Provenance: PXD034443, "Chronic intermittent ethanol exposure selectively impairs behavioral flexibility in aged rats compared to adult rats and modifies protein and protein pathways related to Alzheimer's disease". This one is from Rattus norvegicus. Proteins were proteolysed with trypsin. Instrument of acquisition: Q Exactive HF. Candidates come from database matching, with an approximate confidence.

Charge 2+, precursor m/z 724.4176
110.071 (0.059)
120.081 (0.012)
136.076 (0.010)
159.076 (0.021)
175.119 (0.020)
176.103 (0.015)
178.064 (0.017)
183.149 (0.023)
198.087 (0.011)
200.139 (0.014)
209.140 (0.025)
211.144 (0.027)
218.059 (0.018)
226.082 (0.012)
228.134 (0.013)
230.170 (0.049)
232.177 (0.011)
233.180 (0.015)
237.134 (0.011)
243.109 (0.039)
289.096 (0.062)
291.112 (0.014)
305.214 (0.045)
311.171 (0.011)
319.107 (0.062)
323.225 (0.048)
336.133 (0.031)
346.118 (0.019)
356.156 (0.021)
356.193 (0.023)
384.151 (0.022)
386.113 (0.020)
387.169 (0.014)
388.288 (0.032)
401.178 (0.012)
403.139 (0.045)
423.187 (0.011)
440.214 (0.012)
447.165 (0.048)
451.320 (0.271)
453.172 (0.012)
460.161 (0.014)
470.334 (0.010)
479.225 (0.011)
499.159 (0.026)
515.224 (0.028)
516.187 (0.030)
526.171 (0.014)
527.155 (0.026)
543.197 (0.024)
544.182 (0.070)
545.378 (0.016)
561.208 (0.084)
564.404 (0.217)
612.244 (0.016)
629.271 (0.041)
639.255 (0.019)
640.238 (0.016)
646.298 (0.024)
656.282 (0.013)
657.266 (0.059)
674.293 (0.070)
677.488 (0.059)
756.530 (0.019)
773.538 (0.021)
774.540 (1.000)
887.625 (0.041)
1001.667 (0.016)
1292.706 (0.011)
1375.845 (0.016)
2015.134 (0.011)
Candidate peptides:
* TGC(cam)QNIPIIK(tmtpro) | 99%
Mods: carbamidomethylation on C3 and a TMTpro tag on K10 | Explained intensity: 75% | Order taken from the database: T1-G2
Fragment matches:
b(2)	159.076
IP-CO internal	183.149
NI-CO internal	200.139
IP internal	211.144
GC(cam) internal	218.059
NI internal	228.134
QN internal	243.109
C(cam)Q internal	289.096
a(3)	291.112
tag ion	305.214
b(3)	319.107
GC(cam)Q internal	346.118
QNI internal	356.193
C(cam)QN internal	403.139
b(4)	447.165
y(1)	451.320
GC(cam)QN internal	460.161
b(5)-H2O	543.197
b(5)-NH3	544.182
b(5)	561.208
y(2)	564.404
a(6)	646.298
b(6)-H2O	656.282
b(6)-NH3	657.266
b(6)	674.293
y(3)	677.488
y(4)-H2O	756.530
y(4)	774.540
y(5)	887.625
y(6)	1001.667